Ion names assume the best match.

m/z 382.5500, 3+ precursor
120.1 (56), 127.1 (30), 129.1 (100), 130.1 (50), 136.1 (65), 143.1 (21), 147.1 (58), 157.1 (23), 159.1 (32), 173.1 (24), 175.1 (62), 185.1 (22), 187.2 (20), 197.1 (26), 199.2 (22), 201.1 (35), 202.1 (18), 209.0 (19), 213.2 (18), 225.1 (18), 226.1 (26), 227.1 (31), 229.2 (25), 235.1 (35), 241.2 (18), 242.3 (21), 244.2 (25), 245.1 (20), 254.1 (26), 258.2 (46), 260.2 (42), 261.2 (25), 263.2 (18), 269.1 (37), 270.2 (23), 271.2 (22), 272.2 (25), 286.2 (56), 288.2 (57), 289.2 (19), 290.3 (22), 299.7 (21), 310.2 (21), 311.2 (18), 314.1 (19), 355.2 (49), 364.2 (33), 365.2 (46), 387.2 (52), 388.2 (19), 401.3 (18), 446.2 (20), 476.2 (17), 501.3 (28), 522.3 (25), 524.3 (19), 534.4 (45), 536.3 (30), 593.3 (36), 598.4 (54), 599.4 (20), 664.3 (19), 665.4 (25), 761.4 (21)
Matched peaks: y(1) = 175.1, y(2) = 288.2, b(3) = 258.2, b(2) = 201.1, b(6) = 501.3, a(2) = 173.1, y(1)-18 = 157.1, b(6)-18^2+ = 242.3, y(3) = 401.3
First choice: EAGGSVMLILR
Estimated probability: 0.75
Could also be: KEEPGAFVIR (prob. 0.10)
The evidence is split between these peptides.
Neutral mass: 1144.628 Da

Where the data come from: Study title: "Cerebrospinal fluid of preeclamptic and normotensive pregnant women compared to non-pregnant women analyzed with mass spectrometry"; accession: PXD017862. Biological source: Homo sapiens. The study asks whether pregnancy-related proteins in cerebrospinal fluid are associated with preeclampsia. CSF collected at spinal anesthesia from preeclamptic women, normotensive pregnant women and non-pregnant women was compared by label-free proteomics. Recorded for this sample: material: cerebrospinal fluid; clinical group: preeclampsia. The enzyme used for digestion was trypsin. The instrument in this experiment was Orbitrap Fusion Lumos. Expect fragment mass errors of up to 0.5 m/z.